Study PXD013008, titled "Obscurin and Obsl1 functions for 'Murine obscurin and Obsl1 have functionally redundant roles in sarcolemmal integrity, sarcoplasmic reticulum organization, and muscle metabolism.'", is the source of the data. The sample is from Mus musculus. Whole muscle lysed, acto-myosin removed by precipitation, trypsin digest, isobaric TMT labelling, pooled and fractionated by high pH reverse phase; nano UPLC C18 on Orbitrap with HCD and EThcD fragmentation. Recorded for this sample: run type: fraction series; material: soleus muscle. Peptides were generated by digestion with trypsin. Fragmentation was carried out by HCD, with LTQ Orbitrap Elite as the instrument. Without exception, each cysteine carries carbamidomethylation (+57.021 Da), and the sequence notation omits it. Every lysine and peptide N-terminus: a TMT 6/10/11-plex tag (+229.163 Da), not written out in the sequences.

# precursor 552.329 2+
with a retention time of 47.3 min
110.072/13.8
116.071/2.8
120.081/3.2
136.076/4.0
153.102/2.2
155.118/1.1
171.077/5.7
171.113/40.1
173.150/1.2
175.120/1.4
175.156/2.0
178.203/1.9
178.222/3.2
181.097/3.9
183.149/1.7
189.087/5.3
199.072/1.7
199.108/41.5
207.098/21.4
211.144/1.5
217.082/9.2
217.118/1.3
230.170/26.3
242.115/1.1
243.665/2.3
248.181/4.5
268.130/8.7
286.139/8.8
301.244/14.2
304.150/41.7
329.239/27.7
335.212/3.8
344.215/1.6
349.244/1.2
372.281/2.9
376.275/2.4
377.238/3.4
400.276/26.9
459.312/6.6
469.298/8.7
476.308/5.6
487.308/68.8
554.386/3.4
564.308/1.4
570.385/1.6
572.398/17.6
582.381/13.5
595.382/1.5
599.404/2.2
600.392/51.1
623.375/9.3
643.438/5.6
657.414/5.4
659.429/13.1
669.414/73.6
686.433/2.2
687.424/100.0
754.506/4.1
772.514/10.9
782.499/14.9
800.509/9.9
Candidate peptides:
1. VASISLPTS: 0.99
Elemental formula: C46[13C]4H87N10[15N]O16
Monoisotopic mass: 1102.6437 Da
Share of listed intensity explained: 84%
Cleavages seen: 7 of 8
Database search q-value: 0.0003
Organism: Bos taurus
Neutral mass: 1102.643 Da
Identified fragments:
110.072/13.8 unknown
116.071/2.8 unknown
120.081/3.2 unknown
136.076/4.0 unknown
153.102/2.2 unknown
155.118/1.1 unknown
171.077/5.7 unknown
171.113/40.1 internal PT-CO
173.150/1.2 unknown
175.120/1.4 unknown
175.156/2.0 unknown
178.203/1.9 unknown
178.222/3.2 unknown
181.097/3.9 internal PT-H2O
183.149/1.7 internal LP-CO
189.087/5.3 y(2)-H2O
199.072/1.7 unknown
199.108/41.5 internal PT
207.098/21.4 y(2)
211.144/1.5 internal LP
217.082/9.2 unknown
217.118/1.3 unknown
230.170/26.3 intact tag
242.115/1.1 unknown
243.665/2.3 unknown
248.181/4.5 unknown
268.130/8.7 unknown
286.139/8.8 y(3)-H2O
301.244/14.2 a(1)
304.150/41.7 y(3)
329.239/27.7 b(1)
335.212/3.8 unknown
344.215/1.6 unknown
349.244/1.2 unknown
372.281/2.9 a(2)
376.275/2.4 unknown
377.238/3.4 unknown
400.276/26.9 b(2)
459.312/6.6 a(3)
469.298/8.7 b(3)-H2O
476.308/5.6 unknown
487.308/68.8 b(3)
554.386/3.4 unknown
564.308/1.4 unknown
570.385/1.6 unknown
572.398/17.6 a(4)
582.381/13.5 b(4)-H2O
595.382/1.5 unknown
599.404/2.2 unknown
600.392/51.1 b(4)
623.375/9.3 unknown
643.438/5.6 unknown
657.414/5.4 unknown
659.429/13.1 a(5)
669.414/73.6 b(5)-H2O
686.433/2.2 unknown
687.424/100.0 b(5)
754.506/4.1 unknown
772.514/10.9 a(6)
782.499/14.9 b(6)-H2O
800.509/9.9 b(6)